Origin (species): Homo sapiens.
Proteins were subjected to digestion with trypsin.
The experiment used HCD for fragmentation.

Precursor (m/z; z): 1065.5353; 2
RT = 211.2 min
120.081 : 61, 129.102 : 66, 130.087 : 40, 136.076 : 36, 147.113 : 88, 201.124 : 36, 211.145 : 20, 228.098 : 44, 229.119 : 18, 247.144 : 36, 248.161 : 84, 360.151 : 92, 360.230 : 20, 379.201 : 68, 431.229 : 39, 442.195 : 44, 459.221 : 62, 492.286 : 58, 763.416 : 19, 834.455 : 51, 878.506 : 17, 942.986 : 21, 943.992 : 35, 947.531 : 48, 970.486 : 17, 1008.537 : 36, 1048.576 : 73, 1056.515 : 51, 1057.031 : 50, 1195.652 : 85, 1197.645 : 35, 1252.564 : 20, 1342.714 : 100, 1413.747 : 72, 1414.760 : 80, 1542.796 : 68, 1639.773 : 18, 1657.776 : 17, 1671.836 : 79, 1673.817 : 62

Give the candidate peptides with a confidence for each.
SSANVEEAFFTLARDIMTK 0.99

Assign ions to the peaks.
120.081 (F immonium), 129.102 (y1-H2O), 130.087 (y1-NH3), 147.113 (y1), 201.124 (internal VE-CO), 228.098 (b3-H2O), 229.119 (internal VE), 248.161 (y2), 360.151 (b4), 379.201 (y3), 442.195 (b5-NH3), 459.221 (b5), 492.286 (y4), 763.416 (y6), 834.455 (y7), 942.986 (y16 2+), 947.531 (y8), 1048.576 (y9), 1056.515 (p-H2O 2+), 1057.031 (p-NH3 2+), 1195.652 (y10), 1342.714 (y11), 1413.747 (y12), 1414.760 (y12 13C), 1542.796 (y13), 1671.836 (y14)

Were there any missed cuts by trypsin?
The chain stayed uncut after R14, which makes 1.

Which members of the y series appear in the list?
y1, y2, y3, y4, y6, y7, y8, y9, y10, y11, y12, y13, y14 and y16.

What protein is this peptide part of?
Ras-related protein Rab-8B (RAB8B, Q92930), residues 154 to 172.

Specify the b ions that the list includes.
b4 and b5.